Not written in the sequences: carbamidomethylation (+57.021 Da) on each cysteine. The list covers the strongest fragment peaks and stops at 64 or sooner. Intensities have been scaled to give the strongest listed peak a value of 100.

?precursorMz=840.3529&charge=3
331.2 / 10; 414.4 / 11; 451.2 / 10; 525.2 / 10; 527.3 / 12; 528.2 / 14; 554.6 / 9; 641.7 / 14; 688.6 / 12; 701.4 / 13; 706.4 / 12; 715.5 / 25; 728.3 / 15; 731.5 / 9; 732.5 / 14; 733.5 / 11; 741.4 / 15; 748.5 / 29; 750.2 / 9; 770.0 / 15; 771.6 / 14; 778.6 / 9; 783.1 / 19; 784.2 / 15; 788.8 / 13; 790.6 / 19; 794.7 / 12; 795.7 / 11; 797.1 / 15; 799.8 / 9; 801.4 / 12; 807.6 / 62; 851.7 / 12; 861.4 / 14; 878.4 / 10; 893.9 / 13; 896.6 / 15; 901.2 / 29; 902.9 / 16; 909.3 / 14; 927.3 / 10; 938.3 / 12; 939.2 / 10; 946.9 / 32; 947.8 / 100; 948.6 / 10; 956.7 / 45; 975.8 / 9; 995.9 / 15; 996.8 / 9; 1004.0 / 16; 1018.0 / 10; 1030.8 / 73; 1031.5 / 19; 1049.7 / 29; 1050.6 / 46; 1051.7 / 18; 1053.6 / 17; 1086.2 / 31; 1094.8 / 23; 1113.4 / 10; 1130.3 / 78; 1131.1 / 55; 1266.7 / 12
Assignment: MQAQMQMQMQ(deam)GGDTDSSTLGHHV
Reliability: medium, 70%
Runners-up: MQAQMQMQ(deam)MQGGDTDSSTLGHHV [very low, 10%]
Positional isomers that this scan does not fully resolve.
Observed mass: 2518.037 Da
Annotation, taking the likeliest candidate: y(7) at 750.2; y(10) +TDS at 1053.6; y(10)++ at 527.3; y(13)++ +GGD at 641.7; y(14)++ +Q(deam) at 706.4; y(17)++ +MQM at 901.2; y(19)++ +MQ at 1030.8; y(21)++ +AQ at 1130.3; b(3) +MQA at 331.2; y(20)-H2O++ at 1086.2

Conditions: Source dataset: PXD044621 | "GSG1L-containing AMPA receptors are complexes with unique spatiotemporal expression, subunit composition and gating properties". Origin (species): Rattus norvegicus. Experimental condition: material: brain membranes; extract: affinity purified protein complexes, in-gel tryptic digest. Proteolysis was carried out with trypsin. Acquisition instrument: LTQ Orbitrap Elite. Low-resolution MS/MS; allow 0.5 m/z on fragment masses.